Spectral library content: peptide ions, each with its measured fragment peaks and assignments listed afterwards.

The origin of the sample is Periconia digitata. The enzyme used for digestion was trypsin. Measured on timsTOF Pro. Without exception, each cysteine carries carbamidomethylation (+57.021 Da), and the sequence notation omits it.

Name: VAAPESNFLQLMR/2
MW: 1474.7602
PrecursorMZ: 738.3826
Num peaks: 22
400.180 1
428.185 1
547.299 3 y4
621.784 2
660.382 5 y5
676.831 1
680.328 1 y12-NH3++
807.442 2 y6
921.490 5 y7
985.616 1
1008.534 8 y8
1053.506 1
1137.583 2 y9
1138.586 2 y9 iso1
1216.589 4 y10-H2O
1234.615 100 y10
1236.625 1
1239.530 1
1287.644 2 y11-H2O
1305.657 30 y11
1376.694 1 y12
1457.757 2
Assignment confidence: almost certain, 99%

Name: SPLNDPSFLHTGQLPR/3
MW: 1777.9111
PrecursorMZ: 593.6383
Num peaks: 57
239.109 1
298.159 1
327.135 1
440.208 6 internal-PLND
526.599 2
527.242 6 b5
536.284 1
551.887 1
555.259 2
560.272 2
564.965 4
565.629 3
570.328 7 y5
581.959 4
587.635 3 prec-H2O+++
605.300 1 b11++
608.850 1
624.797 1 b12-H2O++
646.301 1
654.364 1
671.380 12 y6
684.857 5
693.347 1
732.369 2 y13-H2O++
732.742 1
741.876 5
746.862 1
754.321 1
767.367 1
768.871 1
776.370 1
787.400 1
788.909 1 y14-H2O++
789.405 3 y14-NH3++
808.437 21 y7
858.377 2
903.510 1 y8-H2O
921.517 7 y8
924.456 1
971.482 4 b9
1068.587 2 y9
1070.606 1
1155.611 3 y10
1234.652 6 y11-H2O
1252.670 48 y11
1350.682 6 y12-NH3
1367.704 10 y12
1422.680 2
1464.712 9 y13-NH3
1481.741 31 y13
1594.824 32 y14
1596.813 2
1621.724 2
1673.872 6 y15-H2O
1691.877 36 y15
1761.875 12
1778.910 100 prec
Assignment confidence: almost certain, 99%